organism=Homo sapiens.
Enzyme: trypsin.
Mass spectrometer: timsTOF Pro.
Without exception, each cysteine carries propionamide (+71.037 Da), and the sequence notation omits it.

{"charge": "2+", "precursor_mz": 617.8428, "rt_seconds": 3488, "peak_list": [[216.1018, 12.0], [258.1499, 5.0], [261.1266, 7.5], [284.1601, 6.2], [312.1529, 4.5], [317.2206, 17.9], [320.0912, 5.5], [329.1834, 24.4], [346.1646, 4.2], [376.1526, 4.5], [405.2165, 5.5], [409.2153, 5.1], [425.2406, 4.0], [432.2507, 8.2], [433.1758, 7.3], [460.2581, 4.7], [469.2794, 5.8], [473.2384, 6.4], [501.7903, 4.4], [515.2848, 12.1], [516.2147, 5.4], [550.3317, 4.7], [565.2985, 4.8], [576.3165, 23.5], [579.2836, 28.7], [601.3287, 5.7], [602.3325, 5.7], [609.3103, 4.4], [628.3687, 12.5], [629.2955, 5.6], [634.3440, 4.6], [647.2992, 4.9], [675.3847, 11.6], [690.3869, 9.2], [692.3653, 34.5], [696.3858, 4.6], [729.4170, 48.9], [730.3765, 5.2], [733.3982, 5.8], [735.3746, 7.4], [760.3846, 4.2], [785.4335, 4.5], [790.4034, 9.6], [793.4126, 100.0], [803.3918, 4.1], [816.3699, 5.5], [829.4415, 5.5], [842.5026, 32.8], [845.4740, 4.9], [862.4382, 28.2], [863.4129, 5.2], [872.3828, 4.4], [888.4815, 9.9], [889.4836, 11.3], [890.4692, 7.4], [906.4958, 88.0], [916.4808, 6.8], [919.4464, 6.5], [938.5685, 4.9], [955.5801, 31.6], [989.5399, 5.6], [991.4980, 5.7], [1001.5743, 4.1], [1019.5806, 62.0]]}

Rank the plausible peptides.
SQLLTLM(ox)DGLK, probability 99%

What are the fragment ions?
216.1018 b(2), 261.1266 internal-LM(ox), 312.1529 b(3)-17, 317.2206 y(3), 320.0912 internal-M(ox)DG, 329.1834 b(3), 376.1526 internal-LM(ox)D, 425.2406 b(4)-17, 432.2507 y(4), 433.1758 internal-LM(ox)DG, 501.7903 y(9)-17^2, 515.2848 y(5)-64, 579.2836 y(5), 628.3687 y(6)-64, 692.3653 y(6), 729.4170 y(7)-64, 785.4335 b(7)-18, 793.4126 y(7), 842.5026 y(8)-64, 888.4815 y(8)-18, 889.4836 y(8)-17, 906.4958 y(8), 955.5801 y(9)-64, 1001.5743 y(9)-18, 1019.5806 y(9)

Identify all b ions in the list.
b2 and b3.